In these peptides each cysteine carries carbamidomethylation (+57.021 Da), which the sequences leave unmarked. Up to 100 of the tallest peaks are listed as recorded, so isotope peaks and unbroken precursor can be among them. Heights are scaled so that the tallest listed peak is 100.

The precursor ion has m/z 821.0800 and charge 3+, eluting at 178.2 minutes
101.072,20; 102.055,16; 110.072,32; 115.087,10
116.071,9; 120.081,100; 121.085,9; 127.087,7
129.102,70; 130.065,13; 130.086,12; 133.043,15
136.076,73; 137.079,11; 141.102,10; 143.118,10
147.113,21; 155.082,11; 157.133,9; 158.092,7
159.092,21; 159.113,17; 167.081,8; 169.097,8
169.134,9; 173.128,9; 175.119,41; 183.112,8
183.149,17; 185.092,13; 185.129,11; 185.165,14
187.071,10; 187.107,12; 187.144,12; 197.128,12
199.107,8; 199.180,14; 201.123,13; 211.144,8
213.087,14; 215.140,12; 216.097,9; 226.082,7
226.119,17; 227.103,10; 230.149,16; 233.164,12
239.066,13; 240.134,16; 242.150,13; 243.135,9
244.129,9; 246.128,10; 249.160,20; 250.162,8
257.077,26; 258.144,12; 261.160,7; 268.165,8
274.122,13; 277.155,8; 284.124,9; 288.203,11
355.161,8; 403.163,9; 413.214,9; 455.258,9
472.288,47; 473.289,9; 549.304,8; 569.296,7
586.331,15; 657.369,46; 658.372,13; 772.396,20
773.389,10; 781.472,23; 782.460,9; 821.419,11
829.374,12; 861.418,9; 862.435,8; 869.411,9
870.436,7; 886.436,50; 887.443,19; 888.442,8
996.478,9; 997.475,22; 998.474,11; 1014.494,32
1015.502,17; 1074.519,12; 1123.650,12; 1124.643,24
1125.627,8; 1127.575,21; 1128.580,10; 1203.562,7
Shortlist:
1. EKEATLCLEFLLQNDANPSIR (0.90)
Theoretical neutral mass: 2460.2319 Da | Precursor error: -5.6 ppm | Bonds covered: 11 of 20 | Protein match: Serine/threonine-protein phosphatase 6 regulatory ankyrin repeat subunit B (ANKRD44, Q8N8A2) | Species: Homo sapiens
What each peak is:
175.119 → y1
288.203 → y2
472.288 → y4
586.331 → y5
657.369 → y6
772.396 → y7
886.436 → y8
1014.494 → y9
1127.575 → y10
258.144 → b2
1074.519 → b9
158.092 → y1-NH3
455.258 → y4-NH3
569.296 → y5-NH3
869.411 → y8-NH3
996.478 → y9-H2O
997.475 → y9-NH3
240.134 → b2-H2O
185.092 → b3-H2O 2+
1203.562 → b10-H2O
102.055 → a1
230.149 → a2
403.163 → int(CLE)
101.072 → imm(Q)
120.081 → imm(F)
133.043 → imm(C(cam))
121.085 → imm(F) M+1
473.289 → y4 M+1
658.372 → y6 M+1
887.443 → y8 M+1
888.442 → y8 M+2
998.474 → y9-NH3 M+1
1015.502 → y9 M+1
1128.580 → y10 M+1

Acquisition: Source species: Homo sapiens. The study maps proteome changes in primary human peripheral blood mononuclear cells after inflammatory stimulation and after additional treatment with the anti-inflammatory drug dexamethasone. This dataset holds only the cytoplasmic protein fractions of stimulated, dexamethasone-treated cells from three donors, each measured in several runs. Sample conditions: material: peripheral blood mononuclear cells; treatment: inflammatory stimulation plus dexamethasone; extract: cytoplasmic proteins. Enzyme: trypsin. Note that fragmentation was by HCD.